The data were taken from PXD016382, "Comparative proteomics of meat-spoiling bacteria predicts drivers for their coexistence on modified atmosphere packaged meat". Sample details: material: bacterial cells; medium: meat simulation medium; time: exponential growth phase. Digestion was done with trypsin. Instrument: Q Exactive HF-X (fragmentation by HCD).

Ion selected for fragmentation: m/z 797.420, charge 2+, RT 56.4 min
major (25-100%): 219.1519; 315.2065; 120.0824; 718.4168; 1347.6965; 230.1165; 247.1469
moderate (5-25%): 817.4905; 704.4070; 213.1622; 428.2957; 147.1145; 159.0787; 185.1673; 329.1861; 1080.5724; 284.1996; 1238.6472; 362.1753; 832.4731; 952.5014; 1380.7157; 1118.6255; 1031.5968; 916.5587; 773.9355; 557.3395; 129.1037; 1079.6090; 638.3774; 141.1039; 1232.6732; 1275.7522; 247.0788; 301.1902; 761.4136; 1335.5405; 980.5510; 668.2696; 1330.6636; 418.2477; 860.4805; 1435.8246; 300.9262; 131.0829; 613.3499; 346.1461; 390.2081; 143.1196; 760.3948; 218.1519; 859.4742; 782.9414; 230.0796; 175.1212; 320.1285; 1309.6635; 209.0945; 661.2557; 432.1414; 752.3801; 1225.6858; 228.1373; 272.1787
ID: FVDNSDVLFEIPAK [0.99]
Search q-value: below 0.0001 | Neutral mass: 1592.825 Da | Order not fixed by the main ion series: F1-V2
Assigned peaks:
* 219.1519 = a2
* 315.2065 = y3
* 120.0824 = imm F
* 1347.6965 = y12
* 247.1469 = b2
* 817.4905 = y7
* 704.4070 = y6
* 213.1622 = internal-VL
* 428.2957 = y4
* 147.1145 = y1
* 185.1673 = internal-VL-CO
* 362.1753 = b3
* 1118.6255 = y10
* 1031.5968 = y9
* 916.5587 = y8
* 557.3395 = y5
* 129.1037 = y1-H2O
* 1232.6732 = y11
* 1330.6636 = y12-NH3
* 390.2081 = internal-LFE
* 218.1519 = y2
* 230.0796 = internal-DN
* 661.2557 = b6-NH3
* 432.1414 = internal-DNSD